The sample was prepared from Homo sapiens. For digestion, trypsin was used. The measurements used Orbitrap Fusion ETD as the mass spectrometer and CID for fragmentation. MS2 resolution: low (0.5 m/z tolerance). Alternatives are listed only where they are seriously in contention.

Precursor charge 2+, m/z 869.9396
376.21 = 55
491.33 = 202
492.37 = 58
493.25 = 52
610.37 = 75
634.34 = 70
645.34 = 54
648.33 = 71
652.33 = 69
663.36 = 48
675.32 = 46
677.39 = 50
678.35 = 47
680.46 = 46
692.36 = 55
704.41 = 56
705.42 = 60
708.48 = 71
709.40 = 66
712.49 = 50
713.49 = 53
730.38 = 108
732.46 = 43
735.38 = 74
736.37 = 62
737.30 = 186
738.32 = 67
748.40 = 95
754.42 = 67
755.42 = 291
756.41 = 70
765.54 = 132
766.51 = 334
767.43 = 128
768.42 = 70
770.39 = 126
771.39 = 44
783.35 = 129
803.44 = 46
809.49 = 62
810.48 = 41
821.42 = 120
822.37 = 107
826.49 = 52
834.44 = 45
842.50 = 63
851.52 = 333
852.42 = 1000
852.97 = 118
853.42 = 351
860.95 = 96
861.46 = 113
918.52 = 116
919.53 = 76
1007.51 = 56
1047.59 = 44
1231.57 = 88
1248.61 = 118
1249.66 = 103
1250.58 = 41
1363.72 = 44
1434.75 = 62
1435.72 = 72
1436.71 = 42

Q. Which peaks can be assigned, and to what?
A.
m/z 692.36: y(6)
m/z 821.42: y(7) +E
m/z 1007.51: y(9) +AD
m/z 1248.61: y(11) +QL
m/z 1363.72: y(12) +D
m/z 376.21: b(1) +[+304.2054]-A
m/z 491.33: b(2) +D
m/z 732.46: b(4) +QL
m/z 918.52: b(6) +AD
m/z 1047.59: b(7) +E
m/z 675.32: y(6)-NH3
m/z 1231.57: y(11)-NH3
m/z 704.41: a(4)
m/z 1435.72: a(11)
m/z 860.95: p-H2O++
m/z 1249.66: y(11) isotope

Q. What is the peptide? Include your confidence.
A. [+304.2054]-ADQLADESLESTR
Estimated confidence: 0.99

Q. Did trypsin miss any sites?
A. Zero missed sites.

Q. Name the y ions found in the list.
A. y6, y7, y9, y11 and y12.

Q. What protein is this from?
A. Synaptosomal-associated protein 25 (SNAP25, P60880), residues 18 to 30.